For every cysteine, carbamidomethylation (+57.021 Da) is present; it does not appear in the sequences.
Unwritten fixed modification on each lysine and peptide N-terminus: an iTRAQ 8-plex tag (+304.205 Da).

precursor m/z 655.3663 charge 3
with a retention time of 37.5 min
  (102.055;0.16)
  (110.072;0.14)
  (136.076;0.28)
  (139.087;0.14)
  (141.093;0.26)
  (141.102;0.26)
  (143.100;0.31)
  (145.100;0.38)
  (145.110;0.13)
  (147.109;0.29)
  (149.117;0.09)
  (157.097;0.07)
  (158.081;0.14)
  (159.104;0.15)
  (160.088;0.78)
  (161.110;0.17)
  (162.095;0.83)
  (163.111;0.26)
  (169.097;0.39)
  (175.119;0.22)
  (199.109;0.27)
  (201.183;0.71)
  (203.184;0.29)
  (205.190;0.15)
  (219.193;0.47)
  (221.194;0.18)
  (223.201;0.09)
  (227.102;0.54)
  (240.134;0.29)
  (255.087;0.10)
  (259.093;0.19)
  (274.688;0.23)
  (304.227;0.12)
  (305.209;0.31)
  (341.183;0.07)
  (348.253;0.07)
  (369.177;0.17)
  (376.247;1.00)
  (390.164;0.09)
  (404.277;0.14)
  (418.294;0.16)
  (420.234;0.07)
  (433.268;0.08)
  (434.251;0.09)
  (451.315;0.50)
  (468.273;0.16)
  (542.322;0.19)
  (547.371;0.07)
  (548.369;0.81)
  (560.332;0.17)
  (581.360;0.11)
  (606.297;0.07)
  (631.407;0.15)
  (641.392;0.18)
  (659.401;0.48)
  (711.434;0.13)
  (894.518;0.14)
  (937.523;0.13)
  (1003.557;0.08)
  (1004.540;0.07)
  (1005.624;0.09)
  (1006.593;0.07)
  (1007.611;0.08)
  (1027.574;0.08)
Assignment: APSVPAAEPEYPK
Match confidence: 99%
Modified residues: only the fixed ones
Chemical formula: C76[13C]14H142N20[15N]2O26
Share of listed intensity explained: 36%
Bond coverage: 7 of 12
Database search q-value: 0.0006
Protein's organism: Homo sapiens
Observed mass: 1963.077 Da
Order not shown by the fragments: P2-S3, P5-E8, P9-E10
Ions assigned: b1 376.247; y2 548.369; y1 451.315; b4 659.401; tag ion 305.209; int. PAA 240.134; immonium Y 136.076; y2²⁺ 274.688; b3-H2O 542.322; b4-H2O 641.392; int. PAAE 369.177; b3 560.332; immonium E 102.055; a4 631.407; y3 711.434; y5 937.523; int. PEY 390.164; b8 1027.574; a1 348.253

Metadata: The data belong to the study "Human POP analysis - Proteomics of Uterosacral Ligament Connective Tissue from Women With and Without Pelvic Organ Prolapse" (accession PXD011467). The biological source of the sample is Homo sapiens. Conditions of this sample: material: uterosacral ligament connective tissue. Digestion enzyme: trypsin. Analysis was carried out on Q Exactive.